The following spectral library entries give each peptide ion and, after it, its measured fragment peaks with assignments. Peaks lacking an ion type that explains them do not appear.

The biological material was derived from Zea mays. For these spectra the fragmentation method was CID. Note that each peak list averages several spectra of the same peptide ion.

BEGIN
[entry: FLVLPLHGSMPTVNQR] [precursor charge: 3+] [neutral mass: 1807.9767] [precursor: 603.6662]
668.8329/999 [y12++]  774.9081/942 [y14++]  725.3758/641 [y13++]  714.3782/628 [y6]  989.4713/348 [y9]
563.7648/244 [y10++]  261.1547/222 [b2]  831.4488/219 [y15++]  233.1605/167 [a2]  516.2817/108 [y4]
932.4499/108 [y8]  360.2220/105 [b3]  1126.5267/94 [y10]  845.4175/92 [y7]
END
Confidence in the match: confident, 99%